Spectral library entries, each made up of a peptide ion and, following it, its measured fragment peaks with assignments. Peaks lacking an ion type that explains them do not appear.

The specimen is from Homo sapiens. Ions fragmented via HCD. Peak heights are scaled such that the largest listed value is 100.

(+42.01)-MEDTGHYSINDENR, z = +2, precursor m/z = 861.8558
110.072, 28 = imm. H | 146.064, 10 = a_1 | 167.093, 5 = internal GH-CO | 174.058, 13 = b_1 | 175.119, 14 = y_1 |
195.088, 5 = internal GH | 199.072, 1 = internal DT-H2O | 217.083, 2 = internal DT | 227.067, 2 = internal ED-H2O | 245.077, 13 = internal ED |
272.136, 6 = y_2-NH3 | 273.135, 3 = internal HY-CO | 289.162, 26 = y_2 | 296.135, 8 = internal TGH | 301.129, 8 = internal HY |
303.101, 8 = b_2 | 328.113, 6 = internal EDT-H2O | 346.127, 2 = internal EDT | 400.189, 2 = y_3-H2O | 411.162, 2 = internal DTGH |
418.129, 8 = b_3 | 418.204, 37 = y_3 | 473.172, 2 = b_8-H2O++ | 501.163, 7 = b_4-H2O | 519.178, 7 = b_4 |
533.231, 10 = y_4 | 558.186, 12 = b_5-H2O | 565.259, 2 = y_9-H2O++ | 574.261, 28 = y_9++ | 602.773, 17 = y_10++ |
644.288, 2 = y_11-H2O++ | 647.275, 34 = y_5 | 653.297, 25 = y_11++ | 685.262, 32 = a_6 | 701.803, 2 = y_12-H2O++ |
702.301, 6 = y_12-NH3++ | 710.808, 11 = y_12++ | 711.309, 12 = y_12++ M+1 | 713.257, 49 = b_6 | 760.353, 16 = y_6 |
766.321, 9 = y_13-H2O++ | 775.329, 14 = y_13++ | 830.363, 5 = y_7-NH3 | 847.391, 92 = y_7 | 852.849, 33 = precursor-H2O++ |
876.319, 24 = b_7 | 945.342, 7 = b_8-H2O | 963.354, 13 = b_8 | 993.427, 6 = y_8-NH3 | 1010.454, 100 = y_8 |
1058.434, 7 = b_9-H2O | 1076.432, 5 = b_9 | 1147.516, 21 = y_9 | 1190.484, 2 = b_10 | 1204.529, 29 = y_10 |
1420.594, 9 = y_12 | 1434.556, 3 = b_12
Estimated confidence: 99%

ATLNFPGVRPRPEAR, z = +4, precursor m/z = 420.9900
120.082, 30 = imm. F | 145.099, 16 = a_2 | 155.083, 5 = b_2-H2O | 173.094, 13 = b_2 | 175.120, 5 = y_1 |
187.146, 14 = internal TL-CO | 197.130, 5 = internal TL-H2O | 200.141, 1 = internal LN-CO | 215.141, 3 = internal TL | 217.135, 3 = internal FP-CO |
228.136, 14 = internal LN | 234.126, 12 = internal NF-CO | 245.131, 2 = internal FP | 246.158, 14 = y_2 | 262.121, 2 = internal NF |
268.168, 3 = b_3-H2O | 378.891, 20 = y_10+++ | 427.914, 28 = y_11+++ | 465.929, 76 = y_12+++ | 503.624, 100 = y_13+++ |
510.794, 6 = y_9-NH3++ | 519.307, 4 = y_9++ | 537.307, 16 = y_14+++ | 558.828, 2 = y_10-H2O++ | 559.321, 26 = y_10-NH3++ |
567.833, 36 = y_10++ | 632.358, 7 = y_11-H2O++ | 632.858, 11 = y_11-NH3++ | 641.369, 9 = y_11++ | 653.881, 2 = b_12++ |
689.878, 7 = y_12-NH3++ | 690.379, 8 = y_12-NH3++ M+1 | 698.390, 12 = y_12++ | 725.413, 2 = y_6
Estimated confidence: 99%